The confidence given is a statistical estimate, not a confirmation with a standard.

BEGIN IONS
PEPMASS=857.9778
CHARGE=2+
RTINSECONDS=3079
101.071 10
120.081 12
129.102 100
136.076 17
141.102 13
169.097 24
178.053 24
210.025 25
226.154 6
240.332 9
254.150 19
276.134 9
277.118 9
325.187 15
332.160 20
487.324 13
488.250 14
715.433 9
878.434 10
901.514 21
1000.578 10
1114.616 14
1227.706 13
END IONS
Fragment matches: 487.324 -> y5; 715.433 -> y7 +DI; 901.514 -> y8 +W; 1000.578 -> y9 +V; 1114.616 -> y10 +N; 1227.706 -> y11 +L; 254.150 -> b2 +[Carbamidomethyl]-VP; 325.187 -> b3 +A; 488.250 -> b4 +Y; 129.102 -> a1; 226.154 -> a2; 141.102 -> internal PA-CO; 169.097 -> internal PA; 332.160 -> internal PAY; 136.076 -> Y immonium
Call: [Carbamidomethyl]-VPAYLNVWDIAGLVK - moderate, 70%
Measured neutral mass: 1713.941 Da

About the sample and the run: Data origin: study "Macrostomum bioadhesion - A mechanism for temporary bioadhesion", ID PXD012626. Material from Macrostomum lignano was analysed. Experimental condition: strain: DV1; material: adhesive footprints. Proteolysis was carried out with trypsin. Note that the data were acquired on Q Exactive with HCD fragmentation.